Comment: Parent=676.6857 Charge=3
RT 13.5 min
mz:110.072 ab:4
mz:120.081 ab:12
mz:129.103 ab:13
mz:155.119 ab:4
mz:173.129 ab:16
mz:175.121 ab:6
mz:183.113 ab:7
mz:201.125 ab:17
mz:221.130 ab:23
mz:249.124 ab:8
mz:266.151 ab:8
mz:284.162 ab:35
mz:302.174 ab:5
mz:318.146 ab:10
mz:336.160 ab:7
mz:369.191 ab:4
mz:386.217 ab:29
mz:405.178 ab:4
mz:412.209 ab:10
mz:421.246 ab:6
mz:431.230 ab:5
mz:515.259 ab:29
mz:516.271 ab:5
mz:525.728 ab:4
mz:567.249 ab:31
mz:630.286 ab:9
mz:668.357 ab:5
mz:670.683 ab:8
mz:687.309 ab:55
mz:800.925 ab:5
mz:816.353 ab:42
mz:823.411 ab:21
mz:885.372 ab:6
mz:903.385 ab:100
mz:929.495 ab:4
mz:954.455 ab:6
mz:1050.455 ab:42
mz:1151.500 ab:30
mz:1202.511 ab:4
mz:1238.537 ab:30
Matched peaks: imm(H) at 110.07 | y1-H2O at 129.10 | y7++ at 412.21 | p-H2O+++ at 670.68 | y13++ at 800.93 | y7 at 823.41 | y8 at 954.46
Putative peptide: EGIQNKLYKMPENAQHK (tentative)
Further peaks fit a co-eluting peptide: ISTFSEGDEPNR [z=2] - y1 at 175.12 | b2 at 201.13 | y3 at 386.22 | y4 at 515.26 | y5 at 630.29 | y6 at 687.31 | y7 at 816.35 | y8 at 903.39 | y9 at 1050.46 | y10 at 1151.50

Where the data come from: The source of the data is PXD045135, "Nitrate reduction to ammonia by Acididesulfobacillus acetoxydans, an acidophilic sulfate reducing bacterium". The sample derives from Acididesulfobacillus acetoxydans. Sample details: strain: DSM 29876; material: cells; medium: anoxic basal medium with glycerol and yeast extract; time: mid-exponential phase; treatment: sulfate as electron acceptor (20 mM sulfate). The proteins underwent trypsin digestion. Instrument: Orbitrap Exploris 480, HCD.